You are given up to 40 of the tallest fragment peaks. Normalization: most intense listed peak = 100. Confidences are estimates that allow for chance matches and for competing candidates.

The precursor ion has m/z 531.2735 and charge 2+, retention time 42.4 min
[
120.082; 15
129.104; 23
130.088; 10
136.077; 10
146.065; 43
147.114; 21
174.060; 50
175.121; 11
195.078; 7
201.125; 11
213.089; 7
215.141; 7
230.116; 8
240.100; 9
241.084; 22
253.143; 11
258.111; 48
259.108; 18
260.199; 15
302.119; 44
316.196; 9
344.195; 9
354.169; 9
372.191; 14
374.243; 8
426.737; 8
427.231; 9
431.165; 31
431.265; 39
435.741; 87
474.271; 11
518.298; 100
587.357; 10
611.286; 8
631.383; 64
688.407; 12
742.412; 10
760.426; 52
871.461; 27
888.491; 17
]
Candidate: [Acetyl]-MQELSGNIK
Assignment confidence: 99%
Mods: acetylation on the N-terminus; Precursor error: +9.6 ppm; Intensity explained: 82%; Organism: Homo sapiens; Precursor neutral mass: 1060.532 Da; Order not fixed by the main ion series: none
Peak labels:
- 147.11: y1
- 260.20: y2
- 374.24: y3
- 431.27: y4
- 518.30: y5
- 631.38: y6
- 316.20: y6(2+)
- 760.43: y7
- 888.49: y8
- 174.06: b1
- 302.12: b2
- 431.17: b3
- 129.10: y1-18
- 130.09: y1-17
- 742.41: y7-18
- 871.46: y8-17
- 435.74: y8-18(2+)
- 146.07: a1
- 201.13: internal LS
- 230.12: internal QE-28
- 240.10: internal QE-18
- 258.11: internal QE
- 259.11: internal SGN
- 372.19: internal LSGN

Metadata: Species of origin: Homo sapiens. The fragments were produced by HCD.